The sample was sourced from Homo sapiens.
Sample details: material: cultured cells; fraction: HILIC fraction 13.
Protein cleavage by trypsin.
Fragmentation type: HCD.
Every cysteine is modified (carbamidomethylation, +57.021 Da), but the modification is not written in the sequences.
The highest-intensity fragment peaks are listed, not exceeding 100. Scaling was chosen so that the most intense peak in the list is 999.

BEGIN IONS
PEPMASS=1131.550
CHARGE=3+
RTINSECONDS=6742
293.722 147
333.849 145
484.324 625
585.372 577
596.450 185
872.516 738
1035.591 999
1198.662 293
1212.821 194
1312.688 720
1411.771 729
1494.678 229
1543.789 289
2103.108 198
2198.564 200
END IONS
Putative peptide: GKNQAFIEMNTEEAANTMVNYYTSVTPVLR as its M+1 isotope (confidence 0.60)
Interpreted peaks: y4+ at 484.324 | y5+ at 585.372 | y8+ at 872.516 | y9+ at 1035.591 | y10+ at 1198.662 | y11+ at 1312.688 | y12+ at 1411.771 | b27-NH3++ at 1494.678